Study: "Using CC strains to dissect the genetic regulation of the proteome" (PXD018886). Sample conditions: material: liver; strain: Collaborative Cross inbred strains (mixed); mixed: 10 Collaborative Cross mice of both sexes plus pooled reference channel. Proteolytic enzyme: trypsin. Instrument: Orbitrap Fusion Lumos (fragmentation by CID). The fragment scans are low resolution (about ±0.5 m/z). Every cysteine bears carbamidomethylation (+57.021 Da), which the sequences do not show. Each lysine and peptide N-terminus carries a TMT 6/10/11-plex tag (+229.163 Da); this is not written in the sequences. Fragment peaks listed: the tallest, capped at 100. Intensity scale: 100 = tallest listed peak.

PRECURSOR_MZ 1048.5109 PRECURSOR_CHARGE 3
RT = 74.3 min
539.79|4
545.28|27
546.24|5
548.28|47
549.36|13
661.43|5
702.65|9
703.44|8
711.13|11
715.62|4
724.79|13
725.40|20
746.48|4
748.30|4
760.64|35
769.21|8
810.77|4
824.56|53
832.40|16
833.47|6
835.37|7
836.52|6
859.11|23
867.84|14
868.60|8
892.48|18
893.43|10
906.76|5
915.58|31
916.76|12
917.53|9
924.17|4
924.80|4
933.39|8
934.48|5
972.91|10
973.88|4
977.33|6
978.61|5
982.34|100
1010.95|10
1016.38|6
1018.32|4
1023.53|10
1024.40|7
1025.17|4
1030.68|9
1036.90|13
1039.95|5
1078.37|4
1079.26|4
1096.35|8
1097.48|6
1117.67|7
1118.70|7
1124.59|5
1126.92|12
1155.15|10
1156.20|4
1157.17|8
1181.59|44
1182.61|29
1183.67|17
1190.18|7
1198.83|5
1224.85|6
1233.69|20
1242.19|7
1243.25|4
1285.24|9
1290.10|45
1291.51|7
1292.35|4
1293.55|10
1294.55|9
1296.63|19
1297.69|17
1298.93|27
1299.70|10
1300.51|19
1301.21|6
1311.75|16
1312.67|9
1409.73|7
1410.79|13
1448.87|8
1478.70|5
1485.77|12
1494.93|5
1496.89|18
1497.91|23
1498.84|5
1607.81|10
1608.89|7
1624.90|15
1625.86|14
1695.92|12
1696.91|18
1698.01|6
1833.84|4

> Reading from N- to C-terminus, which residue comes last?
Arginine (R)

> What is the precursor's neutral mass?
Result 3142.511 Da; calc: (m/z − 1.00728) × 3.

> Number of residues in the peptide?
The peptide is 27 residues long.

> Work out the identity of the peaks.
y4 548.28
y5 +I 661.43
y7 +SS 835.37
y8 +G 892.48
y9 +M 1023.53
y10 +T 1124.59
y11 +G 1181.59
y12 +D 1296.63
y13 +L 1409.73
y14 +S 1496.89
y15 +Q 1624.90
y16 +A 1695.92
y24^2+ 1300.51
b3 +SLD 545.28
b6 +SAE 832.40
b7 +T 933.39
b10 +YSQ 1311.75
b11^2+ +H 724.79
b12^2+ +A 760.64
b13^2+ +Q 824.56
b14^2+ +S 867.84
b16^2+ +LD 982.34
b17^2+ +G 1010.95
b19^2+ +TM 1126.92
b20^2+ +G 1155.15
b22^2+ +SS 1242.19
b23^2+ +I 1298.93
y14-H2O 1478.70
y15-NH3 1607.81
b10-H2O 1293.55
b14-H2O^2+ 859.11
b15-H2O^2+ 915.58
b16-H2O^2+ 972.91
b23-H2O^2+ or b23-NH3^2+ 1290.10
b3 iso1 546.24
y4 iso1 549.36
b6 iso1 833.47
y8 iso1 893.43
b7 iso1 934.48
y11 iso1 1182.61
y12 iso1 1297.69
b10 iso1 1312.67
y15-NH3 iso1 1608.89
y15 iso1 1625.86

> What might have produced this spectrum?
SLDSAETYSQHAQSLDGTMGSSIPLYR
Confidence: 0.99
Alternatives: none found

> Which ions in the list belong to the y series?
y4, y5, y7, y8, y9, y10, y11, y12, y13, y14, y15, y16 and y24.

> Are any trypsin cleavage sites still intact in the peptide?
None.

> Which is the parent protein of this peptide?
Sorbin and SH3 domain-containing protein 2 (Sorbs2, Q3UTJ2), residues 130 to 156.

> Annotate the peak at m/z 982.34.
The peak at m/z 982.34 is assigned to b16^2+, which represents the first 16 residues (SLDSAETYSQHAQSLD), charge 2+.